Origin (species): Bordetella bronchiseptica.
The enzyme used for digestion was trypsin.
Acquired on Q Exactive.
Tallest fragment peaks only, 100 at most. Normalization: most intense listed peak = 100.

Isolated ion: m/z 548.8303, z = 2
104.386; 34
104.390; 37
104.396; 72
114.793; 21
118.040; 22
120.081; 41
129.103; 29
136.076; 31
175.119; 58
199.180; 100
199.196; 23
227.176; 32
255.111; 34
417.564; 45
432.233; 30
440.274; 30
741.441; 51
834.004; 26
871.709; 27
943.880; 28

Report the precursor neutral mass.
Applying (m/z − 1.00728) × 2 yields 1095.646 Da.

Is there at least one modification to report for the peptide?
No modification to report.

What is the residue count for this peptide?
Peptide length = 9 residues.

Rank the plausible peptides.
LIEPIVAWR [0.98]

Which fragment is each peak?
175.12 → y1
199.18 → a2
227.18 → b2
432.23 → y3
741.44 → y6

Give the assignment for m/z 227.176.
m/z 227.176: b2, the first 2 residues (LI), charge 1+.